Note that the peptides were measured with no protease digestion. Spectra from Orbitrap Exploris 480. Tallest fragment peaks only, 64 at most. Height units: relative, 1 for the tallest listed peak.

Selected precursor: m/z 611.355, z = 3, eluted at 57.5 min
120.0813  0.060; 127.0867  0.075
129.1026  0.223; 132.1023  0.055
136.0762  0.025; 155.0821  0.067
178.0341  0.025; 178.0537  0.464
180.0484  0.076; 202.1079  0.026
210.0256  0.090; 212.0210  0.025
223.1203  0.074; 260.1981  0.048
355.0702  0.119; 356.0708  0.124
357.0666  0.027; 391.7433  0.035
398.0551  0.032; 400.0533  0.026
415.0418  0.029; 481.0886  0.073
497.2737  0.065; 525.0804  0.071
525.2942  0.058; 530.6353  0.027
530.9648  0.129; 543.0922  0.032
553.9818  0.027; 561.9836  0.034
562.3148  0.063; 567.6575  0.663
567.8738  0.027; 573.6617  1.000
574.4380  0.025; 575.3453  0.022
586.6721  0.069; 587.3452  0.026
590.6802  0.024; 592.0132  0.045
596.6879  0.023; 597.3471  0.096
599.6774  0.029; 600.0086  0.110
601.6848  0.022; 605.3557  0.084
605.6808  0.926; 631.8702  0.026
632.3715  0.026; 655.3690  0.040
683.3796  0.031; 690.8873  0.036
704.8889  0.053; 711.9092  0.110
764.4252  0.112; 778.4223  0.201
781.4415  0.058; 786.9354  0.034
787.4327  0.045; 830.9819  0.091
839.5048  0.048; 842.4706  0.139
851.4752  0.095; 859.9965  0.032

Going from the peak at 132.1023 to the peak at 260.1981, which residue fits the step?
With a residue mass of 128.0950, lysine (K) matches the gap of 128.0958.

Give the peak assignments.
132.1023 (y1 +I) | 260.1981 (y2 +K) | 575.3453 (y9 2+) | 655.3690 (y10 2+ +C[Carbamidomethyl]) | 711.9092 (y11 2+ +L) | 155.0821 (b2 +GP) | 497.2737 (b9 2+) | 631.8702 (b11 2+ +IR) | 786.9354 (b13 2+ +YF) | 781.4415 (y12-NH3 2+) | 830.9819 (y13-NH3 2+) | 704.8889 (b12-NH3 2+) | 778.4223 (b13-NH3 2+) | 842.4706 (b14-NH3 2+) | 127.0867 (a2) | 605.3557 (precursor-H2O 3+) | 605.6808 (precursor-NH3 3+) | 120.0813 (imm(F)) | 136.0762 (imm(Y)) | 632.3715 (b11 2+ isotope) | 787.4327 (b13 2+ isotope)

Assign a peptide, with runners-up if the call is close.
GPVRLC[Carbamidomethyl]PGRIRYFKI (near certain, 99%)

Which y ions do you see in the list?
y1, y2, y9, y10 and y11.

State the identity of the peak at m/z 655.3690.
That peak, m/z 655.3690, is y10 2+: the last 10 residues (CPGRIRYFKI), charge 2+.